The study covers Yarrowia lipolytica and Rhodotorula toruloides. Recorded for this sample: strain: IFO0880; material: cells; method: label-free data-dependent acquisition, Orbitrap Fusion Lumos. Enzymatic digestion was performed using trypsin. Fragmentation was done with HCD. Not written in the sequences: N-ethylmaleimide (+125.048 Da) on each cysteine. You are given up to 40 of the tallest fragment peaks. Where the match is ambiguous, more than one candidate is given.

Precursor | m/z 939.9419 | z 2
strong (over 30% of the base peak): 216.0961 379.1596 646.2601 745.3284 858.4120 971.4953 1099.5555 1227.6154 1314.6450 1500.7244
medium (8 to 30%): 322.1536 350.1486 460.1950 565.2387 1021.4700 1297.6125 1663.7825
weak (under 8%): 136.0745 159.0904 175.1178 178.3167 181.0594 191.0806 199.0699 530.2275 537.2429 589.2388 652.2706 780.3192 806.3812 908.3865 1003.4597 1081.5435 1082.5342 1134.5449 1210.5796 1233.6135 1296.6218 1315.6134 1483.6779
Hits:
1) SQYWSQQLLVGEGCR	99%
Error: -2.0 ppm | Explained intensity: 95% | Bond coverage: 12 of 14 | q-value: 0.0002 | Order taken from the database: S1-Q2, G13-C14
What each peak is: 136.0745 = immonium Y | 159.0904 = immonium W | 175.1178 = y1 | 199.0699 = b2-NH3 | 216.0961 = b2 | 322.1536 = internal YW-CO | 350.1486 = internal YW | 379.1596 = b3 | 460.1950 = y3 | 537.2429 = a4 | 565.2387 = b4 | 589.2388 = y4 | 646.2601 = y5 | 652.2706 = b5 | 745.3284 = y6 | 858.4120 = y7 | 908.3865 = b7 | 971.4953 = y8 | 1003.4597 = b8-H2O | 1021.4700 = b8 | 1081.5435 = y9-H2O | 1082.5342 = y9-NH3 | 1099.5555 = y9 | 1134.5449 = b9 | 1210.5796 = y10-NH3 | 1227.6154 = y10 | 1233.6135 = b10 | 1296.6218 = y11-H2O | 1297.6125 = y11-NH3 | 1314.6450 = y11 | 1500.7244 = y12 | 1663.7825 = y13